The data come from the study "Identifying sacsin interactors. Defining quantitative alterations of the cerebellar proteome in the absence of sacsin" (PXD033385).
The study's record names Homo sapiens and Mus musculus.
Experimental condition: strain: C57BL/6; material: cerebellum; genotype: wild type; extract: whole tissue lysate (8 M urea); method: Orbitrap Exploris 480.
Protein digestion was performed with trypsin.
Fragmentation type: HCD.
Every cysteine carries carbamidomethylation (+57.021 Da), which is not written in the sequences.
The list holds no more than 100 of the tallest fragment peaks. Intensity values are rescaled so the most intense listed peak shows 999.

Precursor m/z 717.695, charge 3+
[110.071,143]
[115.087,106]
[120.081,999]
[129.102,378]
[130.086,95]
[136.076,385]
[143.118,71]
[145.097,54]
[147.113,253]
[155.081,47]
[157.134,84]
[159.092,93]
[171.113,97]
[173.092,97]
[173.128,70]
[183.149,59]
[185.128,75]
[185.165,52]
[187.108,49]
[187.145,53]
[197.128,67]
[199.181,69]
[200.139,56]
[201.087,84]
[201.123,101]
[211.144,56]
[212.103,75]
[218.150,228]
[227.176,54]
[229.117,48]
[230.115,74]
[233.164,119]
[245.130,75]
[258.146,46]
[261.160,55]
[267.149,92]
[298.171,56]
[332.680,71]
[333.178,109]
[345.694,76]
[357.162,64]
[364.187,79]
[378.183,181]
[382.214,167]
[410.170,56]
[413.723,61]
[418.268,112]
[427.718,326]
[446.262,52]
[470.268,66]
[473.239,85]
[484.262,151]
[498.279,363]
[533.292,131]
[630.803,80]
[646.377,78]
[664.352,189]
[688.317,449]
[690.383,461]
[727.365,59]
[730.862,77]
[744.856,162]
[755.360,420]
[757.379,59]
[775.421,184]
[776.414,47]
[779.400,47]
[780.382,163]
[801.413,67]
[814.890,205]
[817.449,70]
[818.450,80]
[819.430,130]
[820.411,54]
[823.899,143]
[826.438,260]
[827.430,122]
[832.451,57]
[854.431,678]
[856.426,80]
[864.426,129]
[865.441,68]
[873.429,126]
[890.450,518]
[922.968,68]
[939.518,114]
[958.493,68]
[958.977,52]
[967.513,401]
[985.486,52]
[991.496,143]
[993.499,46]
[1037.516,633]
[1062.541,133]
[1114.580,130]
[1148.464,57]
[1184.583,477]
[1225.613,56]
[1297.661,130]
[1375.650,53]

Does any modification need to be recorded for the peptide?
Nope.

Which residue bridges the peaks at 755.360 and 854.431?
The separation is 99.071, consistent with valine (V) at residue mass 99.068.

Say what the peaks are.
y1 +K 147.11
y2 +A 218.15
y4 +SI 418.27
y5 +D 533.29
y5^2 267.15
y6 +L 646.38
y7 +E 775.42
y8 +D 890.45
y9 +F 1037.52
y10 +F 1184.58
y11 +L 1297.66
b5 498.28
b6^2 +P 298.17
b7 +C 755.36
b7^2 378.18
b8 +V 854.43
b8^2 427.72
b9 +L 967.51
b9^2 484.26
b10 +F 1114.58
y1-H2O 129.10
y1-NH3 130.09
y2-H2O 200.14
y2-NH3 201.12
y5-H2O^2 258.15
y8-NH3 873.43
b13-NH3^2 744.86
b17-NH3^2 958.98
a7 727.37
a8 826.44
a9 939.52
int. IA-CO 157.13
int. IA 185.13
int. LD 229.12
int. LF-CO 233.16
int. LF 261.16
int. PCV 357.16
int. FFD 410.17
imm F 120.08

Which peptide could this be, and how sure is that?
ARQAAPCVLFFDELDSIAK (prob. 90%)

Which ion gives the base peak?
The peak at m/z 120.081 is imm F: the immonium ion of phenylalanine.

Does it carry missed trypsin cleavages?
1: after R2.

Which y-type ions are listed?
y1, y2, y4, y5, y6, y7, y8, y9, y10 and y11.